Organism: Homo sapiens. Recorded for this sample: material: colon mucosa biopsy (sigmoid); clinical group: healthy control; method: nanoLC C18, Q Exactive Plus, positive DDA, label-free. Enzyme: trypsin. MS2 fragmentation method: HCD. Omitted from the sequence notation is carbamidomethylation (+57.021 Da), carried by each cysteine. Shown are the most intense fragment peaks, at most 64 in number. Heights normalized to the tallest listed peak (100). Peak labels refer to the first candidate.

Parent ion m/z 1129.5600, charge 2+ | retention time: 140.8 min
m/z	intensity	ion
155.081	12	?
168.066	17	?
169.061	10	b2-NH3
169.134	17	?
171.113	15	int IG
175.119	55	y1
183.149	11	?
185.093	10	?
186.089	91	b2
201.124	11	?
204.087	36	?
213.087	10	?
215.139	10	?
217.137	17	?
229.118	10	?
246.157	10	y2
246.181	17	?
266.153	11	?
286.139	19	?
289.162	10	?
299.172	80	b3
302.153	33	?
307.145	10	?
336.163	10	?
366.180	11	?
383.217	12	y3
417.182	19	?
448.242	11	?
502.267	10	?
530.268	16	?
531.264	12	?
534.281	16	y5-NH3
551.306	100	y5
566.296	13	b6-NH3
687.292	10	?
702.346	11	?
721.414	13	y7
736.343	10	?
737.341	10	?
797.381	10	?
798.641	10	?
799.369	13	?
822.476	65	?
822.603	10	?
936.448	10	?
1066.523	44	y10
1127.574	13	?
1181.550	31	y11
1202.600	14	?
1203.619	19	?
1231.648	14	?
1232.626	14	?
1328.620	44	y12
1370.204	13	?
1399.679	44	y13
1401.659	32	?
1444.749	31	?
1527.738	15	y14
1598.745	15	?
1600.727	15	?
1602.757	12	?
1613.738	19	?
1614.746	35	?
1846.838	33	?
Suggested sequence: GQIIGNFQAFDEDTGLPAHAR with an M+1 precursor [80%]; else GQIIGN[Deamidated]FQAFDEDTGLPAHAR [10%]
Taxon: Homo sapiens